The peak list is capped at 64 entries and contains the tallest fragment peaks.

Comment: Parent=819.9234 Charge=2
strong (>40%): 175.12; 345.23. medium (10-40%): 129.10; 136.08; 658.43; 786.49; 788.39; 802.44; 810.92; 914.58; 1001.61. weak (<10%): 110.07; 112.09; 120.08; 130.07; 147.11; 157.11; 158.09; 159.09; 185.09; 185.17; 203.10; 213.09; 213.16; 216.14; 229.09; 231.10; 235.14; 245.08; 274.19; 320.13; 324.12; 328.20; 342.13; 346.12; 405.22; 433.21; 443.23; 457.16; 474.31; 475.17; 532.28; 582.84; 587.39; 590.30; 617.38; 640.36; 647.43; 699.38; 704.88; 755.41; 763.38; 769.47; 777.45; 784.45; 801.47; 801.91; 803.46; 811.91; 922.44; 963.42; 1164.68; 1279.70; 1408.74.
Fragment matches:
- y1, 175.12
- y2, 274.19
- y4, 474.31
- y5, 587.39
- y6, 658.43
- y7, 786.49
- y8, 914.58
- y9, 1001.61
- y10, 1164.68
- y10²⁺, 582.84
- y11, 1279.70
- y11²⁺, 640.36
- y12, 1408.74
- y12²⁺, 704.88
- y13²⁺, 755.41
- b2, 231.10
- b4, 475.17
- y1-H2O, 157.11
- y1-NH3, 158.09
- y7-NH3, 769.47
- b2-H2O, 213.09
- b3-H2O, 342.13
- b4-H2O, 457.16
- a2, 203.10
- p-H2O²⁺, 810.92
- int LV-CO, 185.17
- int LV, 213.16
- int SK, 216.14
- int ED, 245.08
- int KQA, 328.20
- int TED, 346.12
- imm(R-NH3), 112.09
- imm(Y), 136.08
First choice: ETEDYSKQALSLVR (prob. 99%)
Monoisotopic mass: 1637.8261 Da; Precursor mass error: +3.8 ppm; Cleavages seen: 12 of 13; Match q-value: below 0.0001; Protein match: Laminin subunit gamma-2 (LAMC2, Q13753); Measured neutral mass: 1637.832 Da; Residues whose order the peaks leave open: S11-L12

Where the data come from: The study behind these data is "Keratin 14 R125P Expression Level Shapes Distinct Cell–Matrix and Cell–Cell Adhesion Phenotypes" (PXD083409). The sample was taken from Homo sapiens. The sample: material: integrin adhesion complexes from keratinocytes; time: 72 h culture; extract: DTBP-crosslinked integrin adhesion complex isolation, in-gel trypsin digestion. Proteolysis was carried out with trypsin. Run on Q Exactive HF.